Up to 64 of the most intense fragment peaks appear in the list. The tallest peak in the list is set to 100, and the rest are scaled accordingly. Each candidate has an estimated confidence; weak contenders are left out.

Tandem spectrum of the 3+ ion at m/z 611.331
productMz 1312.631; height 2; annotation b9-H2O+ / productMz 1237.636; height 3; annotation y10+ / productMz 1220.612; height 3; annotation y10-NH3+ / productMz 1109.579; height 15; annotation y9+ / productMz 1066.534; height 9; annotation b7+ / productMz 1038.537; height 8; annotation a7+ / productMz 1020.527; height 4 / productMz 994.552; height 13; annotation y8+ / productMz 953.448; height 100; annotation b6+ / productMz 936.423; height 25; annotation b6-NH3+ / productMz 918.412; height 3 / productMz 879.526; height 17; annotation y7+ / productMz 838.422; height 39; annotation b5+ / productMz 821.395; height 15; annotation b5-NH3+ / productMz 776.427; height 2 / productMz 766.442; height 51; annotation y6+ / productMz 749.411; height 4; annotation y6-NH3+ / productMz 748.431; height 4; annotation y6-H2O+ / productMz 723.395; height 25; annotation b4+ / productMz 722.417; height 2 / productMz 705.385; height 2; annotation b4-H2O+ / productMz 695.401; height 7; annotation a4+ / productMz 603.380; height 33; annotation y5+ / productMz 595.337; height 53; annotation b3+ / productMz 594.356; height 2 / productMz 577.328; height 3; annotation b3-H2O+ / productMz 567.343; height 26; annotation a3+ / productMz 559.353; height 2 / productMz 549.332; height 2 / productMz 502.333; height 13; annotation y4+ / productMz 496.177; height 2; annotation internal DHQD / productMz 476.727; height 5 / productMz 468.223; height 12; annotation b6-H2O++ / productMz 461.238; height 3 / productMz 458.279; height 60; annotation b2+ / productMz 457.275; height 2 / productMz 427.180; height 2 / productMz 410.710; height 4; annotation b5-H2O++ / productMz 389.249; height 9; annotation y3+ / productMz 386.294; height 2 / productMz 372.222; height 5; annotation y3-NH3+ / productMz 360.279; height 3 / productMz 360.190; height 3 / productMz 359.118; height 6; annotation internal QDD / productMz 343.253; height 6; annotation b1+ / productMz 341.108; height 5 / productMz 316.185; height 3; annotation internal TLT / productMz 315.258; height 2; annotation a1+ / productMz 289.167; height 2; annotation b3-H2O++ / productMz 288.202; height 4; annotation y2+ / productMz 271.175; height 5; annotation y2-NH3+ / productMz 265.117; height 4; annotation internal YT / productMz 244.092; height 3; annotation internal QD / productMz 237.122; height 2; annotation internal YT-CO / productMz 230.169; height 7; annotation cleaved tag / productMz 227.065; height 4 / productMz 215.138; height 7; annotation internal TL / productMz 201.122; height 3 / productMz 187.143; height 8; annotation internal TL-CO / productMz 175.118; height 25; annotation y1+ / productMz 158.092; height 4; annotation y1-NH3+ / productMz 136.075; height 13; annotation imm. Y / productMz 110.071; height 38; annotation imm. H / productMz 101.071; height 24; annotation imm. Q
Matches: {"[TMT6plex]-LDHQDDIYTLTIR": "very strong, 99%"}
PTMs: a TMT 6/10/11-plex tag on the N-terminus | Theoretical neutral mass: 1830.9679 Da | Share of listed intensity explained: 94% | Bond coverage: 12 of 12 | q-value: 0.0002 | Species: Nematostella vectensis | Neutral mass: 1830.971 Da | Order taken from the database: none

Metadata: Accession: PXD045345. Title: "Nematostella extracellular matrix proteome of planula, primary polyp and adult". The sample was obtained from Nematostella vectensis. Conditions of this sample: material: decellularized mesoglea (extracellular matrix). Protease: trypsin. The spectra were recorded on Q Exactive.